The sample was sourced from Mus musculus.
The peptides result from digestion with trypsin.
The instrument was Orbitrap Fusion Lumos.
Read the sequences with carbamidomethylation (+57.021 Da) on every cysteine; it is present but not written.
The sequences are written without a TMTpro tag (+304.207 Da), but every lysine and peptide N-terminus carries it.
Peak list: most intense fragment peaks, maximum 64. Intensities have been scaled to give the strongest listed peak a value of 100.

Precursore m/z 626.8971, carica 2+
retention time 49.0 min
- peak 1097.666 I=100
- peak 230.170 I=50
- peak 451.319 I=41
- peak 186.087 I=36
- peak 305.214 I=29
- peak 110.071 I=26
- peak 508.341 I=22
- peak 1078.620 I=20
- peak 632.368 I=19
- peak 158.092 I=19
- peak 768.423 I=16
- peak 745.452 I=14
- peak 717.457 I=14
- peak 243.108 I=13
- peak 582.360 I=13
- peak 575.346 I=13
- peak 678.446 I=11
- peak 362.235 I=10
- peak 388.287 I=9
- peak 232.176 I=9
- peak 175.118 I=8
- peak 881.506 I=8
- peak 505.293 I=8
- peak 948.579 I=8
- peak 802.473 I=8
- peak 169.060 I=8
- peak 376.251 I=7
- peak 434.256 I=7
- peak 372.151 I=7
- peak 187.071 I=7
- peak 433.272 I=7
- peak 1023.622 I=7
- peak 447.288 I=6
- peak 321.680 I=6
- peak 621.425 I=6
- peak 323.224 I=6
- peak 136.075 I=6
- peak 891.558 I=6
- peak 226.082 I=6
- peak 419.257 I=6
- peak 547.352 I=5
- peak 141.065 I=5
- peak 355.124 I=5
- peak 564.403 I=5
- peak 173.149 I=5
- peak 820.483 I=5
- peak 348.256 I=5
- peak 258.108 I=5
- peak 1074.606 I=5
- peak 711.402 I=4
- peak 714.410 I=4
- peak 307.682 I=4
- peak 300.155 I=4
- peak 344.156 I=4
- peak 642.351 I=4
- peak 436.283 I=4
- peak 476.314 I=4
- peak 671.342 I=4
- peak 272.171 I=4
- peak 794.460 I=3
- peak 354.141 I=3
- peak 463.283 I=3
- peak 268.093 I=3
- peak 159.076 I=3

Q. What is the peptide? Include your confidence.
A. AAAGGGIK [0.95]

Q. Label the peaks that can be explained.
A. {"whole tag": 305.214, "a1+": 348.256, "b1+": 376.251, "b2+": 447.288, "y1+": 451.319, "a4+": 547.352, "y2+": 564.403, "b4+": 575.346, "y3+": 621.425, "b5+": 632.368, "y4+": 678.446, "b7+": 802.473}

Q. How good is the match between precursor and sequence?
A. Expected m/z 626.8971; deviation 0.0 ppm.

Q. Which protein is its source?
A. Predicted gene 6499 (Gm6499, A0ABA7IW20), residues 2 to 9.

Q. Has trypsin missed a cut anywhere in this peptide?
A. Missed sites: 0.

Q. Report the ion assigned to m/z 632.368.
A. The signal at m/z 632.368 is annotated b5+: the first 5 residues (AAAGG), charge 1+.